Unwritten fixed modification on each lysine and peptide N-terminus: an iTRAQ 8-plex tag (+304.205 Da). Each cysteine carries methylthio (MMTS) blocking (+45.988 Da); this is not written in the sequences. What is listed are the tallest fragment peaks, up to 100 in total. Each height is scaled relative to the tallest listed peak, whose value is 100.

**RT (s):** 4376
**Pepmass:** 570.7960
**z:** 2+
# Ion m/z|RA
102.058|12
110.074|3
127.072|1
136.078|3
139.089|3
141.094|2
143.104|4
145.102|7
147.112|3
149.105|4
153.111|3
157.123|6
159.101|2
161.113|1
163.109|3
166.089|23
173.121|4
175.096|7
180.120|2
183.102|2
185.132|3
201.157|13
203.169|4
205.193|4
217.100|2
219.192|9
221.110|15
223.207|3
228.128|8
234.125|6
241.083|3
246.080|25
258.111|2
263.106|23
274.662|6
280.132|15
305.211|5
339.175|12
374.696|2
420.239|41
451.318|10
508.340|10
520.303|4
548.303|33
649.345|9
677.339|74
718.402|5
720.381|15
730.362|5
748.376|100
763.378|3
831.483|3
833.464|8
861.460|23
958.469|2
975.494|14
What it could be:
* DQEAINF (0.98)
PTMs: only the fixed ones; Molecular formula: C43[13C]7H77N12[15N]O17; Precursor mass error: +0.8 ppm; Intensity explained: 64%; Peptide ends: one end was not made by the enzyme; Residues the ladder does not order: none
Fragment matches:
mz,ion
166.09,y1
263.11,y2-17
280.13,y2
305.21,tag ion
420.24,b1
520.30,a2
548.30,b2
649.35,a3
677.34,b3
720.38,a4
730.36,b4-18
748.38,b4
833.46,a5
861.46,b5
958.47,b6-17
975.49,b6

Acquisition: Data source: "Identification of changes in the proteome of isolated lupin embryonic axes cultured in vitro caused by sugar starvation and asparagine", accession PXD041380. The study covers Lupinus albus and Lupinus mutabilis. Sample conditions: material: embryonic axes; time: 96 h in vitro culture; medium: Heller medium. Proteins were subjected to digestion with trypsin. The data come from Q Exactive.